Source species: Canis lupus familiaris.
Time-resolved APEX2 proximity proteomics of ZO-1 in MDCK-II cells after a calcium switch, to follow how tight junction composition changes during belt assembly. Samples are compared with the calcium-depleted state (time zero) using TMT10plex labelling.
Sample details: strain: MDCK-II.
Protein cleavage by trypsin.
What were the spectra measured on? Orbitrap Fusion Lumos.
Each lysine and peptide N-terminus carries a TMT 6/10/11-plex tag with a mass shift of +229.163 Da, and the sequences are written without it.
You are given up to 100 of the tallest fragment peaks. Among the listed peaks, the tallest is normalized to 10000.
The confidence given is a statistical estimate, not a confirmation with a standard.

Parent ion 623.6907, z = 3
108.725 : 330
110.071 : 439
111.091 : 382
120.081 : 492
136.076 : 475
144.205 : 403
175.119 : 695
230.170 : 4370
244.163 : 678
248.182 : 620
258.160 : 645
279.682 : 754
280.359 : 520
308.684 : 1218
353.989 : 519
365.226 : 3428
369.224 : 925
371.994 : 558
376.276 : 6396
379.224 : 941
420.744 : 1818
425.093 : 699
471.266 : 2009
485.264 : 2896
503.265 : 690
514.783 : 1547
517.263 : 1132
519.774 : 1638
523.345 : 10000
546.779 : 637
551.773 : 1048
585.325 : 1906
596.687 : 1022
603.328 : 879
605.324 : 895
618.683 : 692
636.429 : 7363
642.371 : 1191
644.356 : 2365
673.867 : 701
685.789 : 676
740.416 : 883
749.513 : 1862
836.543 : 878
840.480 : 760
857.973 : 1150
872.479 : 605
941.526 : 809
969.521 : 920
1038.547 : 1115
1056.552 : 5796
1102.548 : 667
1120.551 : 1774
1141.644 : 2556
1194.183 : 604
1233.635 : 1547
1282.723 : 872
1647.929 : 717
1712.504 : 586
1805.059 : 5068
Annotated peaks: 120.081 -> imm. F; 230.170 -> intact tag; 258.160 -> b2++; 376.276 -> y1; 379.224 -> b4++; 517.263 -> b6++; 523.345 -> y2; 551.773 -> b7-H2O++; 636.429 -> y3; 644.356 -> b3; 673.867 -> b9++; 740.416 -> b4-NH3; 749.513 -> y4; 836.543 -> y5; 840.480 -> b5-CH4SO; 969.521 -> b6-CH4SO; 1056.552 -> b7-CH4SO; 1102.548 -> b7-H2O; 1120.551 -> b7; 1233.635 -> b8; 1282.723 -> b9-CH4SO
ID: REEIM(ox)ESILFK
Conf.: almost certain
Other possibilities: none
Elemental formula: C78[13C]8H143N17[15N]2O24S
Theoretical neutral mass: 1868.0483 Da
Mass error: +1.0 ppm
Share of listed intensity explained: 54%
Observed mass: 1868.050 Da